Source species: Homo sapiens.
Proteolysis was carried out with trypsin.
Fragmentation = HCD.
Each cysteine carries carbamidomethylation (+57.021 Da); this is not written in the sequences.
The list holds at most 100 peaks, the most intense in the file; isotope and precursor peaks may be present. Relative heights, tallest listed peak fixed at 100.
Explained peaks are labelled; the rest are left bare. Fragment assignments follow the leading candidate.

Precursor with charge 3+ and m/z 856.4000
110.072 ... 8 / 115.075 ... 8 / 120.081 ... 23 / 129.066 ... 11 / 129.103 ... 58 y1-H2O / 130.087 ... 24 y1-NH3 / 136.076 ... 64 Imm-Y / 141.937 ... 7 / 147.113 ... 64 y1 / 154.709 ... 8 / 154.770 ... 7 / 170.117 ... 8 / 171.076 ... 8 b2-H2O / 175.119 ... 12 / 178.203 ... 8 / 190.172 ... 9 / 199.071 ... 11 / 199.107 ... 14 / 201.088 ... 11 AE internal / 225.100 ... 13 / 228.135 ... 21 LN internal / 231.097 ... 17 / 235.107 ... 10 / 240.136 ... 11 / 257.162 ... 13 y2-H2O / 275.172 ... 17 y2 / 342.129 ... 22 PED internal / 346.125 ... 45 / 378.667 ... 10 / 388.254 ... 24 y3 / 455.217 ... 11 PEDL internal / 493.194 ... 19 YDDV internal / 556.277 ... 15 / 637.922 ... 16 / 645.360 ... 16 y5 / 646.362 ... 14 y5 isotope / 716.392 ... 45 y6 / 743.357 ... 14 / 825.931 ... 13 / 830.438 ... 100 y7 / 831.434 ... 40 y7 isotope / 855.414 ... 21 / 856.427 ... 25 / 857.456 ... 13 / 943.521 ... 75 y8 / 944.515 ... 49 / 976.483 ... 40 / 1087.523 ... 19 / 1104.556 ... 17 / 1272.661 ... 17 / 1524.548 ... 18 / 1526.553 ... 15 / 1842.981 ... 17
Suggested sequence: TSQPEDLTDGSYDDVLNAEQLQK via the M+1 peak, very likely
PTMs: none; Calculated monoisotopic mass: 2565.1718 Da; Bond coverage: 7 of 22; Source protein: Armadillo repeat-containing protein 10 (ARMC10, Q8N2F6); Residues: 78-100; Stretches of unproven order: T1-V15, E19-Q20